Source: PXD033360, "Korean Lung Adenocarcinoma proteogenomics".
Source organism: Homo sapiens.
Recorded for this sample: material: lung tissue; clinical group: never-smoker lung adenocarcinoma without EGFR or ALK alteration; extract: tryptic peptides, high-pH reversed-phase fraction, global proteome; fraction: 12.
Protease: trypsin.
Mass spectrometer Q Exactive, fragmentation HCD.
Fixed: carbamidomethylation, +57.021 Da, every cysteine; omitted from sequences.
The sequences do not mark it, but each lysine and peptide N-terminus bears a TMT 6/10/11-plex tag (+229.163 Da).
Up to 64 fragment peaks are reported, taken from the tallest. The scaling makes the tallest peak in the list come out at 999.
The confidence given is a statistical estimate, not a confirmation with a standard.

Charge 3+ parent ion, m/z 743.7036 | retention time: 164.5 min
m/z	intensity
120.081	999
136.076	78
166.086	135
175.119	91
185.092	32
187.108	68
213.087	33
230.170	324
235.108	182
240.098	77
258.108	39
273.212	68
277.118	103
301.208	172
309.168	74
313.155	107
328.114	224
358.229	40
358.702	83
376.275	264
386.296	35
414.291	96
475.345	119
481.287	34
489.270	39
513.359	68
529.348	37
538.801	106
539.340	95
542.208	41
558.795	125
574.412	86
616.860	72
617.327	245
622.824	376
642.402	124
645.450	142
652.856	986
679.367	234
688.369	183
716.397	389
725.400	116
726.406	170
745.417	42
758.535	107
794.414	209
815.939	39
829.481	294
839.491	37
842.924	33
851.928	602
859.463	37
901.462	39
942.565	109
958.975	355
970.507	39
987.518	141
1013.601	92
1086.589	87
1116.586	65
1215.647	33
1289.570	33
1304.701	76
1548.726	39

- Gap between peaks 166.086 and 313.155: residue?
  With a residue mass of 147.068, phenylalanine (F) matches the gap of 147.069.

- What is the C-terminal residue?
  Phenylalanine, written F.

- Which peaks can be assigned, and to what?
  {"imm(F)": 120.081, "imm(Y)": 136.076, "y1+": 166.086, "internal-PD-CO": 185.092, "internal-PD": 213.087, "cleaved tag": 230.170, "a1+": 273.212, "b1+": 301.208, "y2+": 313.155, "internal-PDD": 328.114, "a2+": 386.296, "b2+": 414.291, "b6++": 481.287, "b3+": 513.359, "b7++": 538.801, "internal-PDDVD": 542.208, "b4+": 642.402, "b9++": 652.856, "b10-H2O++": 679.367, "b10++": 688.369, "b12++": 794.414, "b13-H2O++": 842.924, "b13++": 851.928, "b14++": 901.462, "b15++": 958.975, "b9+": 1304.701}

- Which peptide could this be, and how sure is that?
  AIVEYRDLDAPDDVDFF (0.99)

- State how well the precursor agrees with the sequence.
  That is an error of +2.2 ppm, since the calculated m/z is 743.7019.

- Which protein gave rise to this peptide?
  Serrate RNA effector molecule homolog (SRRT, Q9BXP5), residues 860 to 876.

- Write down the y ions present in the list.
  y1 and y2.

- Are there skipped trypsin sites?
  1: after R6.